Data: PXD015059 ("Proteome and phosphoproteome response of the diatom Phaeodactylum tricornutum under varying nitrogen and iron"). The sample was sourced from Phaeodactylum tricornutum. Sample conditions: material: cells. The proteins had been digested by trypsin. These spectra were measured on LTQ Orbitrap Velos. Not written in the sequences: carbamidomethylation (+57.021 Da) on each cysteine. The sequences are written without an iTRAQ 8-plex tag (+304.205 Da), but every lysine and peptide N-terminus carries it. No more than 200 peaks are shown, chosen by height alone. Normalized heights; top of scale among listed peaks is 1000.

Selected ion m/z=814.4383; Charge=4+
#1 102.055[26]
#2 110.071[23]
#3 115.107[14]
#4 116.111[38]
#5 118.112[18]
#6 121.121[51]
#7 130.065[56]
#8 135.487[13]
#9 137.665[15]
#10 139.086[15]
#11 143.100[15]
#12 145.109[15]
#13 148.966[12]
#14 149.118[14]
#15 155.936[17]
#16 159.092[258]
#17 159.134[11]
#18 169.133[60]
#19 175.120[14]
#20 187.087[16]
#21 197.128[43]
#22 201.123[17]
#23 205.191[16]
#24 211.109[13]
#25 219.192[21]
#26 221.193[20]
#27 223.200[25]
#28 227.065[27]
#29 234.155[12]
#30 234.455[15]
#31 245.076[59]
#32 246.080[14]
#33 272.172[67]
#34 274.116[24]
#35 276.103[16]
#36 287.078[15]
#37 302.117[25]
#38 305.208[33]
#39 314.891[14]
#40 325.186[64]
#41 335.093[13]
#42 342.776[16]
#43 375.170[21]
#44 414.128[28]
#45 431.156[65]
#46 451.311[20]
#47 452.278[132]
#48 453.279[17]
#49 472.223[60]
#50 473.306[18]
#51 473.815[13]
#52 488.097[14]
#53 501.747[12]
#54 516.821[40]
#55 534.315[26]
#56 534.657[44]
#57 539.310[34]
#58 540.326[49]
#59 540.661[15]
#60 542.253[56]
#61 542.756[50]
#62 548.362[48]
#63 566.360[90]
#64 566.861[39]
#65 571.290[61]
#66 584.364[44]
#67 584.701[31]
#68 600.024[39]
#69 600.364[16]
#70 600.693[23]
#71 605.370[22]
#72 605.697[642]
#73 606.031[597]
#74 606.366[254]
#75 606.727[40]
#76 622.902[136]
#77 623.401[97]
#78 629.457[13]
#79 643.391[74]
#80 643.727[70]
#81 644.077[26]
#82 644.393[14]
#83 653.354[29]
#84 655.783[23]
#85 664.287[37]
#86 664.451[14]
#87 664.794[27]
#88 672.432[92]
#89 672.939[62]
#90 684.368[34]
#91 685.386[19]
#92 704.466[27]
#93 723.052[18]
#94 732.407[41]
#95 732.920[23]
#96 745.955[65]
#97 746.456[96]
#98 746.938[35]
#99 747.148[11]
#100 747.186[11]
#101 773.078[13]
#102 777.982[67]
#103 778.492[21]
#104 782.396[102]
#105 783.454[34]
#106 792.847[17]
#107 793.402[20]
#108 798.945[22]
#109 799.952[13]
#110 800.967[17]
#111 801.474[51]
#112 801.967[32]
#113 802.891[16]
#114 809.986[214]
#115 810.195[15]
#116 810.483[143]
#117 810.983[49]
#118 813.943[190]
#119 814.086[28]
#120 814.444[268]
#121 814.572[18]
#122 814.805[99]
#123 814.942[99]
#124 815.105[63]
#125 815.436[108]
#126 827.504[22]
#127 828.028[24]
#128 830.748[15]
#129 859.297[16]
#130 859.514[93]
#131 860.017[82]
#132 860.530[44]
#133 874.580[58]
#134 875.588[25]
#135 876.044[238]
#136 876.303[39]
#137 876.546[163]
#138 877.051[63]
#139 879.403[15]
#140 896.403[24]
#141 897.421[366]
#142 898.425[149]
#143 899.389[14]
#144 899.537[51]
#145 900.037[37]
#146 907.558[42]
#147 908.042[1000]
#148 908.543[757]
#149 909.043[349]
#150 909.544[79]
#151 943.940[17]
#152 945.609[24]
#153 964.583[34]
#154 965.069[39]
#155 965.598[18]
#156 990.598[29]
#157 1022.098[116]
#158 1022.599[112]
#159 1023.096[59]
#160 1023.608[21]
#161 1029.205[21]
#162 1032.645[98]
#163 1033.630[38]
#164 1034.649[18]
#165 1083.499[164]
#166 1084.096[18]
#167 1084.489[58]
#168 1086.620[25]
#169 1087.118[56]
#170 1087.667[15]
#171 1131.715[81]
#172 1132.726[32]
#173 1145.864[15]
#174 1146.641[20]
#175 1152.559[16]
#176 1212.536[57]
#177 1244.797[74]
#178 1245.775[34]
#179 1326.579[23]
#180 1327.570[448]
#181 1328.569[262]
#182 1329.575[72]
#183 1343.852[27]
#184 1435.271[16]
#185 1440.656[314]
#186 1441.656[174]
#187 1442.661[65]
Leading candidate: FSNEDWEDLPVQM(+15.99)VIVSAGIKPR
Estimated confidence: 99%
PTMs: oxidation on M13 | Elemental formula: C132[13C]14H232N36[15N]2O43S | Monoisotopic mass: 3253.7267 Da | Error: -0.8 ppm | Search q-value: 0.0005 | Protein: Pyridine nucleotide-disulfide oxidoreductase domain-containing protein 1 (PTTT1_LOCUS9729, A0A8J9TG59) | Neutral mass: 3253.724 Da
Annotated peaks: imm. E at 102.055, reporter ion at 115.107, reporter ion at 116.111, reporter ion at 118.112, reporter ion at 121.121, imm. W at 159.092, int. PV-CO at 169.133, y(1) at 175.120, int. PV at 197.128, int. ED-H2O at 227.065, int. ED at 245.076, int. ED M+1 at 246.080, y(2) at 272.172, int. PVQ at 325.186, int. VQM(+15.99) at 375.170, int. EDW at 431.156, b(1) at 452.278, b(1) M+1 at 453.279, int. PVQM(+15.99) at 472.223, y(6)++ at 473.306, y(7)++ at 516.821, b(2) at 539.310, y(12)+++ at 540.326, y(12)+++ M+1 at 540.661, y(8)++ at 566.360, y(8)++ M+1 at 566.861, int. PVQM(+15.99)V at 571.290, y(14)+++ at 605.697, y(14)+++ M+1 at 606.031, y(14)+++ M+2 at 606.366, y(9)++ at 622.902, y(9)++ M+1 at 623.401, y(15)+++ at 643.391, y(15)+++ M+1 at 643.727, b(3) at 653.354, y(10)++ at 672.432, y(10)++ M+1 at 672.939, int. PVQM(+15.99)VI at 684.368, y(3) at 704.466, y(11)++ at 745.955, y(11)++ M+1 at 746.456, y(12)-CH4SO++ at 777.982, b(4) at 782.396, y(12)-H2O++ at 800.967, y(12)-NH3++ at 801.474, y(12)++ at 809.986, y(12)++ M+1 at 810.483, y(12)++ M+2 at 810.983, y(13)++ at 859.514, y(13)++ M+1 at 860.017, y(5) at 874.580, y(5) M+1 at 875.588, y(14)-CH4SO++ at 876.044, y(14)-CH4SO++ M+1 at 876.546, y(14)-CH4SO++ M+2 at 877.051, b(5)-H2O at 879.403, b(5) at 897.421, b(5) M+1 at 898.425, y(14)-NH3++ at 899.537, y(14)-NH3++ M+1 at 900.037, y(14)++ at 908.042, y(14)++ M+1 at 908.543, y(14)++ M+2 at 909.043, y(14)++ M+3 at 909.544, y(6) at 945.609, y(15)++ at 964.583, y(16)++ at 1022.098, y(16)++ M+1 at 1022.599, y(16)++ M+2 at 1023.096, y(7) at 1032.645, b(6) at 1083.499, y(17)++ at 1086.620, y(17)++ M+1 at 1087.118, y(8) at 1131.715, y(8) M+1 at 1132.726, b(7) at 1212.536, y(9) at 1244.797, b(8) at 1327.570, b(8) M+1 at 1328.569, b(8) M+2 at 1329.575, y(10) at 1343.852, b(9) at 1440.656, b(9) M+1 at 1441.656, b(9) M+2 at 1442.661